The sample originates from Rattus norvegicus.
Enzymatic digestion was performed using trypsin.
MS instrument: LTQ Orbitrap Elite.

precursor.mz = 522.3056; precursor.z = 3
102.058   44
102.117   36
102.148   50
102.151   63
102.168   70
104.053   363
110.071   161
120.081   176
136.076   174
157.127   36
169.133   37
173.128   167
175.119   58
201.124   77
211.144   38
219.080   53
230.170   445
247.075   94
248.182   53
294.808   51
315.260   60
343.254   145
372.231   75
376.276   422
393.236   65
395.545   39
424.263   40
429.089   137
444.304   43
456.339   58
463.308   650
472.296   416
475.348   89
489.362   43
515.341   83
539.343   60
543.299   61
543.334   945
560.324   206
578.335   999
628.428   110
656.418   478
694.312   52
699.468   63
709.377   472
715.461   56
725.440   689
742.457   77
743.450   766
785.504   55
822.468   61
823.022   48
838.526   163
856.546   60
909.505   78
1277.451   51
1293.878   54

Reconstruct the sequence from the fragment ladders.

The precursor, m/z 522.3056 with charge state 3+, has neutral mass 1563.895 Da.

Starting from water plus a proton (19.018), the y series reads from the C-terminus:
y1 376.276: +357.258 = K(+229.16)
y2 463.308: +87.032 = S
y3 578.335: +115.027 = D
y4 709.377: +131.042 = M
From the final y ion to the whole peptide (MH+): 855.53 = a gap, not read here

b ladder, starting at 1.007 for a proton, read from the N-terminus:
b1 343.254: +342.247 = L/I with the terminal +229.16
b2 472.296: +129.042 = E
b3 543.334: +71.038 = A
b4 656.418: +113.084 = L/I
b5 743.450: +87.032 = S

From b 743.450, y 709.377 and the neutral mass: 113.08 = L/I

Match = (tmt)-LEAISIMDSK(tmt), mass (calc.) = 1563.895 Da. The masses do not tell L from I, so that choice is not read from the ladders.

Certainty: firm
Ions assigned: 104.053 [M immonium]; 173.128 [internal IS-CO]; 201.124 [internal IS]; 219.080 [internal MD-CO]; 230.170 [whole tag]; 247.075 [internal MD]; 315.260 [a1]; 343.254 [b1]; 376.276 [y1]; 444.304 [a2]; 463.308 [y2]; 472.296 [b2]; 515.341 [a3]; 543.334 [b3]; 560.324 [y3-H2O]; 578.335 [y3]; 628.428 [a4]; 656.418 [b4]; 709.377 [y4]; 725.440 [b5-H2O]; 743.450 [b5]; 838.526 [b6-H2O]